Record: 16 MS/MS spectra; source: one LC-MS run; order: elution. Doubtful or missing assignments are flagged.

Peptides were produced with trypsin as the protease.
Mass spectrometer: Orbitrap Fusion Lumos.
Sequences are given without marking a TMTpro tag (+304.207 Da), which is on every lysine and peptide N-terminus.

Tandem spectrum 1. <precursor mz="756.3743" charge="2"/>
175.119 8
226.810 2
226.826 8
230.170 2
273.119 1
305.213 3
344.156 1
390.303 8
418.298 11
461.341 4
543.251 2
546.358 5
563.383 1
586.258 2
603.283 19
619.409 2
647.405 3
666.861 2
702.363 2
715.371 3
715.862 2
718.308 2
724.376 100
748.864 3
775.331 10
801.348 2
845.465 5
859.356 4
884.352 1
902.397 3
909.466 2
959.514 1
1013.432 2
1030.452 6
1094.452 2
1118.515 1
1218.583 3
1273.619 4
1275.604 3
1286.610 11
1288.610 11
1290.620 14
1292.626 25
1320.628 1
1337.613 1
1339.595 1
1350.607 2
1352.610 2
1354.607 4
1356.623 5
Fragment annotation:
  175.119 y(1)
  603.283 y(5)
  718.308 y(6)
  1094.452 y(9)
  418.298 b(1)
  546.358 b(2)
  647.405 b(3)
  909.466 b(5)
  273.119 y(2)-17
  344.156 y(3)-17
  586.258 y(5)-17
  801.348 y(7)-64
  902.397 y(8)-64
  1030.452 y(9)-64
  845.465 b(5)-64
  959.514 b(6)-64
  390.303 a(1)
  619.409 a(3)
  724.376 p-64^2+
  305.213 cleaved tag
First choice: IQTM[Oxidation]DNQADR - confident, 99%
Bond coverage: 6 of 9

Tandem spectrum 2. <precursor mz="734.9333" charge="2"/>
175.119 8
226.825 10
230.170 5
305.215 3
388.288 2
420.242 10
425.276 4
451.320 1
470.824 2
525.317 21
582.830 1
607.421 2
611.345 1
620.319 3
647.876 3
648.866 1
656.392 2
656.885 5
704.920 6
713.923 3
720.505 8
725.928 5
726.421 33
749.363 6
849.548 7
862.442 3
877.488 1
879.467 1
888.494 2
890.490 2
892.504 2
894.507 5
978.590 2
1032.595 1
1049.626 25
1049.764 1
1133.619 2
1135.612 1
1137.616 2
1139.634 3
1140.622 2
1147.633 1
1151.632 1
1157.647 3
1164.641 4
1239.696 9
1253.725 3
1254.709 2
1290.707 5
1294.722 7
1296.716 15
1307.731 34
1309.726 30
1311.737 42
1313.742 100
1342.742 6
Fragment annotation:
  175.119 y(1)
  607.421 y(2)
  720.505 y(3)
  849.548 y(4)
  425.276 y(4)^2+
  978.590 y(5)
  1049.626 y(6)
  525.317 y(6)^2+
  420.242 b(1)
  620.319 b(3)
  749.363 b(4)
  862.442 b(5)
  647.876 b(6)^2+
  1032.595 y(6)-17
  725.928 p-18^2+
  726.421 p-17^2+
  305.215 cleaved tag
First choice: DAEELKR - confident, 99%
Bond coverage: 6 of 6
Species: Bdellovibrio bacteriovorus

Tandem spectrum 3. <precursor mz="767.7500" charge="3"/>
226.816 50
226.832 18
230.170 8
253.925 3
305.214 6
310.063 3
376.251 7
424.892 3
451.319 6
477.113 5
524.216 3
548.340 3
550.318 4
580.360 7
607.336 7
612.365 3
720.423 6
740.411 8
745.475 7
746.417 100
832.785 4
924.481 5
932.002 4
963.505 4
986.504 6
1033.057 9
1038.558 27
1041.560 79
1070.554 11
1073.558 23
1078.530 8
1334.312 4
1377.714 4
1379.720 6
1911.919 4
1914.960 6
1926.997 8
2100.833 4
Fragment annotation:
  612.365 y(7)^2+
  376.251 b(1)
  550.318 b(3)
  607.336 b(4)
  720.423 b(5)
  963.505 b(7)
  1078.530 b(8)
  580.360 y(7)-64^2+
  932.002 b(12)-18^2+
  746.417 p-64^3+
  305.214 cleaved tag
First choice: ASSGLNEDEIQKM[Oxidation]VR - probable, 90%
Bond coverage: 6 of 14

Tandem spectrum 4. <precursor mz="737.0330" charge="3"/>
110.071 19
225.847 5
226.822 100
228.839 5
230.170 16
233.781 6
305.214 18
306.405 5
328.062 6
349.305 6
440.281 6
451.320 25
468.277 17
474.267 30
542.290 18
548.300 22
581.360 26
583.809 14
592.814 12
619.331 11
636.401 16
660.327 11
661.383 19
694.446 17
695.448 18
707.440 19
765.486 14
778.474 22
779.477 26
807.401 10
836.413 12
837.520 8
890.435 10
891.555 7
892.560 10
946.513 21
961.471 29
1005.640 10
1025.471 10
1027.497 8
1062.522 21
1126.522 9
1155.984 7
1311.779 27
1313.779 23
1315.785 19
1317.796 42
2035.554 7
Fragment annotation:
  474.267 y(4)
  660.327 y(6)
  807.401 y(7)
  1025.471 y(9)
  1126.522 y(10)
  548.300 b(3)
  661.383 b(4)
  946.513 b(7)
  542.290 b(8)^2+
  592.814 b(9)^2+
  890.435 y(8)-64
  961.471 y(9)-64
  1062.522 y(10)-64
  583.809 b(9)-18^2+
  619.331 b(10)-18^2+
  110.071 immonium H
  305.214 cleaved tag
First choice: AGDIVGEHTAM[Oxidation]FADIGER - probable, 90%
Bond coverage: 8 of 17

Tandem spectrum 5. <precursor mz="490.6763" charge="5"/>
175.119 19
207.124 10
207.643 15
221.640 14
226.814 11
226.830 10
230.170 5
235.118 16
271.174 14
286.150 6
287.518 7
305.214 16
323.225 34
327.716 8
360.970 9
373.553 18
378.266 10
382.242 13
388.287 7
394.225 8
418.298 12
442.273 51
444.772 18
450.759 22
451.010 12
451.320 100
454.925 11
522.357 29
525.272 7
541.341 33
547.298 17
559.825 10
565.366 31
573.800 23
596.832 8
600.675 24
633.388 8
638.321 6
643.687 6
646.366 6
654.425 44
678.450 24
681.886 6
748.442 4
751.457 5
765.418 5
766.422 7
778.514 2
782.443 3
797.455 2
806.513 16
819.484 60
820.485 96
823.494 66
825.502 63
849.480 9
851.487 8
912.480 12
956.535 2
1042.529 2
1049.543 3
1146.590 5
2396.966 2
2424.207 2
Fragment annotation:
  451.320 y(1)
  522.357 y(2)
  912.480 y(15)^2+
  418.298 b(1)
  956.535 b(7)
  547.298 b(8)^2+
  596.832 b(9)^2+
  646.366 b(10)^2+
  681.886 b(11)^2+
  454.925 b(11)^3+
  633.388 y(3)-18
  305.214 cleaved tag
First choice: LAHAMGAHVVAFTTSEAK - confident, 99%
Bond coverage: 9 of 17

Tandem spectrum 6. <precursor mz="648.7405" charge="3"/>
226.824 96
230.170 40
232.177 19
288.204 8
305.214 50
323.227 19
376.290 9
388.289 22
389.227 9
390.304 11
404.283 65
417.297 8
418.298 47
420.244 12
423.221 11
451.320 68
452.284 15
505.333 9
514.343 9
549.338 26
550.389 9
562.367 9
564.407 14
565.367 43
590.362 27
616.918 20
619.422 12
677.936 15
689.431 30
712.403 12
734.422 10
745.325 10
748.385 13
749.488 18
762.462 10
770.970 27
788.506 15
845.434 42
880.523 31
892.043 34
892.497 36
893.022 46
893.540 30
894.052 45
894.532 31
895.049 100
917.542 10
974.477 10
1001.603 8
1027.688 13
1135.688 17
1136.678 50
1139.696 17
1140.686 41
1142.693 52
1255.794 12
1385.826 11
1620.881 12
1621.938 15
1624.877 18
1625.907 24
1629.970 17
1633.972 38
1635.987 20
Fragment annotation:
  451.320 y(1)
  514.343 y(4)^2+
  1255.794 y(6)
  677.936 y(7)^2+
  770.970 y(8)^2+
  404.283 b(1)
  590.362 b(2)
  689.431 b(3)
  788.506 b(4)
  917.542 b(5)
  505.333 y(4)-18^2+
  1139.696 y(5)-17
  762.462 y(8)-17^2+
  376.290 a(1)
  562.367 a(2)
  305.214 cleaved tag
First choice: VWVVEGSKK - confident, 99%
Bond coverage: 6 of 8
Another precursor seems to contribute: FLM[Oxidation]EEEPTTEEIR, 3+, precursor 648.66. Ions: y(2) 288.204, b(2) 565.367, b(3) 712.403, y(6) 748.385, y(7) 845.434, y(8) 974.477

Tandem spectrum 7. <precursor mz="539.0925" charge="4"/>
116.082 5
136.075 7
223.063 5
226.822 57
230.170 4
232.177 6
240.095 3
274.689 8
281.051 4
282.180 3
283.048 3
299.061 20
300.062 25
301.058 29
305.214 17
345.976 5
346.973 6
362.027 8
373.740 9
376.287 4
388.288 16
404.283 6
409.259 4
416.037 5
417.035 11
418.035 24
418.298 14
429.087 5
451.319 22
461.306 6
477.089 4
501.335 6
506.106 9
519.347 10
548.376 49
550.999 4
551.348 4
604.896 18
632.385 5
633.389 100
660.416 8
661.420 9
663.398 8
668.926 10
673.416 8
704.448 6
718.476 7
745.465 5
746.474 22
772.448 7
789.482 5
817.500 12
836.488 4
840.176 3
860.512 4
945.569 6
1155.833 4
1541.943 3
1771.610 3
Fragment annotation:
  451.319 y(1)
  548.376 y(2)
  274.689 y(2)^2+
  663.398 y(3)
  604.896 y(5)^2+
  668.926 y(6)^2+
  704.448 y(7)^2+
  418.298 b(1)
  519.347 b(2)
  633.389 b(3)
  746.474 b(4)
  945.569 b(6)
  660.416 y(6)-17^2+
  501.335 b(2)-18
  718.476 a(4)
  661.420 int. LKD
  789.482 int. QLKD
  305.214 cleaved tag
First choice: ITNIAQLKDPK - possible, 50% / ITNLAQLKDPK - possible, 50%
Leucine and isoleucine cannot be told apart here.

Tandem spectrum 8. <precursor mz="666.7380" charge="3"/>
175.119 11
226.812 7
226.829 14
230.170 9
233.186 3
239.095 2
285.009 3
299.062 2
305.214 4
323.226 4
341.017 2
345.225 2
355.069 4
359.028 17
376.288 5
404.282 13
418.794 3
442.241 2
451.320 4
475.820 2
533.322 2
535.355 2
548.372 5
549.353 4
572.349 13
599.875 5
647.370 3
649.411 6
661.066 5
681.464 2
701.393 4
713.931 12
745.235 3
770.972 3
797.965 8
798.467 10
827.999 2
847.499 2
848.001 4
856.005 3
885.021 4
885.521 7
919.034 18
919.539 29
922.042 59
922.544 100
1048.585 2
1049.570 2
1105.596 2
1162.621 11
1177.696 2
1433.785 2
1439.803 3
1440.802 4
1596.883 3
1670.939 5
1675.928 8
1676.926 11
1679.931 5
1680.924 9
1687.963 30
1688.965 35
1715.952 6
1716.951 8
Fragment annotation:
  175.119 y(1)
  345.225 y(3)
  572.349 y(5)
  701.393 y(6)
  1048.585 y(9)
  1105.596 y(10)
  1162.621 y(11)
  797.965 y(12)^2+
  404.282 b(1)
  418.794 b(2)^2+
  475.820 b(4)^2+
  549.353 b(5)^2+
  599.875 b(6)^2+
  649.411 b(7)^2+
  713.931 b(8)^2+
  856.005 b(11)^2+
  442.241 y(4)-17
  847.499 b(11)-17^2+
  376.288 a(1)
  661.066 p-17^3+
  305.214 cleaved tag
  798.467 y(12)^2+ 13C
First choice: VKGGFTVELNGIR - confident, 99%
Bond coverage: 11 of 12

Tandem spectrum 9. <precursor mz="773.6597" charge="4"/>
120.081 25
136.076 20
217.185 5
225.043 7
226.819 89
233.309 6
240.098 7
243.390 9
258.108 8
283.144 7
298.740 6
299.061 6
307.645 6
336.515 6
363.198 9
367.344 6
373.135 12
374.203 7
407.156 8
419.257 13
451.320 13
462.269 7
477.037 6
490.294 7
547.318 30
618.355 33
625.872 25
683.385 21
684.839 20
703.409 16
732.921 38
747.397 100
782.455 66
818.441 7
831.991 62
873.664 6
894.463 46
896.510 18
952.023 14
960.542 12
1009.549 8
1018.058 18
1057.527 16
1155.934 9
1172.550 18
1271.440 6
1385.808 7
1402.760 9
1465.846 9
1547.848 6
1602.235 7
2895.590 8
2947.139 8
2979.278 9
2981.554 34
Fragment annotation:
  363.198 y(3)
  462.269 y(4)
  703.409 y(6)
  818.441 y(7)
  625.872 y(8)^2+
  683.385 y(9)^2+
  732.921 y(10)^2+
  782.455 y(11)^2+
  831.991 y(12)^2+
  896.510 y(13)^2+
  960.542 y(14)^2+
  1018.058 y(15)^2+
  419.257 b(1)
  490.294 b(2)
  547.318 b(3)
  618.355 b(4)
  747.397 b(5)
  894.463 b(6)
  1057.527 b(7)
  1172.550 b(8)
  952.023 y(14)-17^2+
  1009.549 y(15)-17^2+
  240.098 int. QE-18
  258.108 int. QE
  373.135 int. DQE
  407.156 int. YDQ
  120.081 immonium F
  136.076 immonium Y
First choice: NAGAEFYDQEVVVDKDQLVTSR - confident, 99%
Bond coverage: 18 of 21

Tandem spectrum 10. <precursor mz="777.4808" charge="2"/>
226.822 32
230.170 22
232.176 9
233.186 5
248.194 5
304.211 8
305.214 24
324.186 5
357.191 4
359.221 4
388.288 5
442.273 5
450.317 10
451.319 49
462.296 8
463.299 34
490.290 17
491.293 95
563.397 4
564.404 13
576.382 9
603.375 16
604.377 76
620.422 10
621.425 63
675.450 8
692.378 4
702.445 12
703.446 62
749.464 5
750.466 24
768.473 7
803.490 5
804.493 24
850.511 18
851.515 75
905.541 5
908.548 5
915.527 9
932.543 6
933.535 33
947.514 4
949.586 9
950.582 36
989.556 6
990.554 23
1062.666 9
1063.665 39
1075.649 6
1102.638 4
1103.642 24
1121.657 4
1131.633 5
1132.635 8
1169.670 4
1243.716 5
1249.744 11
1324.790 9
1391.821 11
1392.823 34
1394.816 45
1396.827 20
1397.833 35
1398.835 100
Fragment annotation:
  451.319 y(1)
  564.404 y(2)
  621.425 y(3)
  750.466 y(4)
  851.515 y(5)
  950.582 y(6)
  1063.665 y(7)
  491.293 b(1)
  604.377 b(2)
  703.446 b(3)
  804.493 b(4)
  933.535 b(5)
  990.554 b(6)
  1103.642 b(7)
  915.527 b(5)-18
  463.299 a(1)
  576.382 a(2)
  675.450 a(3)
  905.541 a(5)
  1075.649 a(7)
  768.473 p-18^2+
  305.214 cleaved tag
First choice: WLVTEGLK - confident, 99%
Bond coverage: 7 of 7

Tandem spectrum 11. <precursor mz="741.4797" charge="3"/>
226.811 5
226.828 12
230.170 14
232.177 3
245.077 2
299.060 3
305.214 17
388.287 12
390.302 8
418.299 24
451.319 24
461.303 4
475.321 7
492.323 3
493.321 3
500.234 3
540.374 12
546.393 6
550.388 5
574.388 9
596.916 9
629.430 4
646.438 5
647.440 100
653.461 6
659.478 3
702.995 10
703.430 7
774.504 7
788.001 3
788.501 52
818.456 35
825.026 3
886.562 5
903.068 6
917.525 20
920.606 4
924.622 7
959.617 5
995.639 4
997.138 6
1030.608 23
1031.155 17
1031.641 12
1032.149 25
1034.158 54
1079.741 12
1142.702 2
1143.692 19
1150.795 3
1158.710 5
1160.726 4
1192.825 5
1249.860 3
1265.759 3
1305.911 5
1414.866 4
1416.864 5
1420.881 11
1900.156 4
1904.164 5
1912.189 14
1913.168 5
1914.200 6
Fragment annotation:
  451.319 y(1)
  550.388 y(2)
  647.440 y(3)
  1079.741 y(4)
  540.374 y(4)^2+
  1192.825 y(5)
  596.916 y(5)^2+
  1305.911 y(6)
  653.461 y(6)^2+
  702.995 y(7)^2+
  825.026 y(9)^2+
  903.068 y(11)^2+
  418.299 b(1)
  475.321 b(2)
  574.388 b(3)
  703.430 b(4)
  818.456 b(5)
  917.525 b(6)
  1030.608 b(7)
  1143.692 b(8)
  788.501 b(9)^2+
  886.562 b(11)^2+
  629.430 y(3)-18
  390.302 a(1)
  546.393 a(3)
  245.077 int. ED
  659.478 int. LLK
  305.214 cleaved tag
First choice: LGVEDVLLKPVK - confident, 99%
Bond coverage: 11 of 11

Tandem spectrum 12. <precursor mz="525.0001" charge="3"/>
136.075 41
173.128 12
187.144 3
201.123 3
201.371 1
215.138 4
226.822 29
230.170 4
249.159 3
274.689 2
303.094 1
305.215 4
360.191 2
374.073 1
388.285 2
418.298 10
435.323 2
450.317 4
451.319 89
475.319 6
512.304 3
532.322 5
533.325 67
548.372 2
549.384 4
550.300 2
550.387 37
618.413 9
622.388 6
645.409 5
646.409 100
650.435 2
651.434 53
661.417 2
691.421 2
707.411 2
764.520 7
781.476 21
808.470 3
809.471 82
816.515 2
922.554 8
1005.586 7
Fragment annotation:
  451.319 y(1)
  550.387 y(2)
  651.434 y(3)
  764.520 y(4)
  418.298 b(1)
  533.325 b(2)
  646.409 b(3)
  809.471 b(4)
  922.554 b(5)
  1005.586 b(6)-18
  618.413 a(3)
  781.476 a(4)
  173.128 int. TV-28
  187.144 int. IT-28
  201.123 int. TV
  215.138 int. IT
  136.075 immonium Y
  305.215 cleaved tag
First choice: LDLYITVK - confident, 99%
Bond coverage: 7 of 7

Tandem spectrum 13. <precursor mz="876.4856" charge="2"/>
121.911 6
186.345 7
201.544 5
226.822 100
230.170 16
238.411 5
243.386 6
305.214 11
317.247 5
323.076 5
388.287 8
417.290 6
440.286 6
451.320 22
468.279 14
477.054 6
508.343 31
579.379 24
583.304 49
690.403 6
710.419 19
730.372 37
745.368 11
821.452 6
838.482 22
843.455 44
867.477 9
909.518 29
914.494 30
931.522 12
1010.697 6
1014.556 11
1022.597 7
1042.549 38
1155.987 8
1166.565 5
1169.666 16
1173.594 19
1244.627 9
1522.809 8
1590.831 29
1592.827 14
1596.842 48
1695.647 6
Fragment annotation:
  451.320 y(1)
  508.343 y(2)
  579.379 y(3)
  710.419 y(4)
  838.482 y(5)
  909.518 y(6)
  1022.597 y(7)
  1169.666 y(8)
  468.279 b(1)
  583.304 b(2)
  730.372 b(3)
  843.455 b(4)
  914.494 b(5)
  1042.549 b(6)
  1173.594 b(7)
  1244.627 b(8)
  821.452 y(5)-17
  440.286 a(1)
  1014.556 a(6)
  867.477 p-18^2+
  305.214 cleaved tag
First choice: YDFLAQMAGK - confident, 99%
Bond coverage: 9 of 9

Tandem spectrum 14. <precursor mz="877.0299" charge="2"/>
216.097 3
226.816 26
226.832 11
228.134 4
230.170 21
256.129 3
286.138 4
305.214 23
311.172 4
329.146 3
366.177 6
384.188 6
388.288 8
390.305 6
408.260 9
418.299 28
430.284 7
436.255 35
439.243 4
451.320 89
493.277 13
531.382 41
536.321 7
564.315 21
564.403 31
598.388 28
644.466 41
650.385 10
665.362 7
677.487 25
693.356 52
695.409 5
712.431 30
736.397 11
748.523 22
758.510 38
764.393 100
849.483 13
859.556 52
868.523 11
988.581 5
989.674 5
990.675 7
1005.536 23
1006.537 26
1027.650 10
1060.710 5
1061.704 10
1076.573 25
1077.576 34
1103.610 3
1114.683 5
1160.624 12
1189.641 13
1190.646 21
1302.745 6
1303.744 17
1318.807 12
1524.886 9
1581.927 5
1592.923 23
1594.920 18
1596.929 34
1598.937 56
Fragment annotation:
  451.320 y(1)
  564.403 y(2)
  677.487 y(3)
  748.523 y(4)
  989.674 y(6)
  1060.710 y(7)
  436.255 b(1)
  493.277 b(2)
  564.315 b(3)
  693.356 b(4)
  764.393 b(5)
  1005.536 b(7)
  1076.573 b(8)
  1302.745 b(10)
  859.556 y(5)-17
  430.284 y(5)-17^2+
  408.260 a(1)
  536.321 a(3)
  665.362 a(4)
  736.397 a(5)
  868.523 p-17^2+
  329.146 int. GAEA
  305.214 cleaved tag
  990.675 y(6) 13C
  1006.537 b(7) 13C
First choice: MGAEAIQALLK - confident, 99%
Bond coverage: 9 of 10
Another precursor seems to contribute: ILINTPASQGGIGDLYNFK, 3+, precursor 877.17. Ions: b(2) 531.382, y(2) 598.388, b(3) 644.466, y(3) 712.431, b(4) 758.510, y(5) 988.581, b(7) 1027.650, y(6) 1103.610, b(8) 1114.683, y(7) 1160.624

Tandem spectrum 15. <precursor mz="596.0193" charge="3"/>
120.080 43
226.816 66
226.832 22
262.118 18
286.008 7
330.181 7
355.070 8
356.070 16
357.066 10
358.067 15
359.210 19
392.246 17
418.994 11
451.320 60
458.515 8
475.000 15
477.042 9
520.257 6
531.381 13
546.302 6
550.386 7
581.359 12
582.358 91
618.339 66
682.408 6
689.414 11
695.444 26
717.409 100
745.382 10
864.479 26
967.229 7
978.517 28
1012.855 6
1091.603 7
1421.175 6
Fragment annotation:
  451.320 y(1)
  582.358 y(2)
  695.444 y(3)
  392.246 b(1)
  618.339 b(3)
  717.409 b(4)
  864.479 b(5)
  978.517 b(6)
  1091.603 b(7)
  689.414 a(4)
  262.118 int. FN
  120.080 immonium F
First choice: SPEVFNLIMK - confident, 99%
Bond coverage: 8 of 9

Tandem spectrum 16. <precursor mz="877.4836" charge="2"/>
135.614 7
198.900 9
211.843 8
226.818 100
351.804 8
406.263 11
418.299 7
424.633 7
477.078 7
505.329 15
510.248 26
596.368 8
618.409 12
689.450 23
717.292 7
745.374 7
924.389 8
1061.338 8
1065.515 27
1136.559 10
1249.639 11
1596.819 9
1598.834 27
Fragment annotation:
  510.248 y(4)
  1065.515 y(9)
  1136.559 y(10)
  1249.639 y(11)
  406.263 b(1)
  505.329 b(2)
  618.409 b(3)
  689.450 b(4)
First choice: TVIAPPVFDFGMR - probable, 90%
Bond coverage: 5 of 12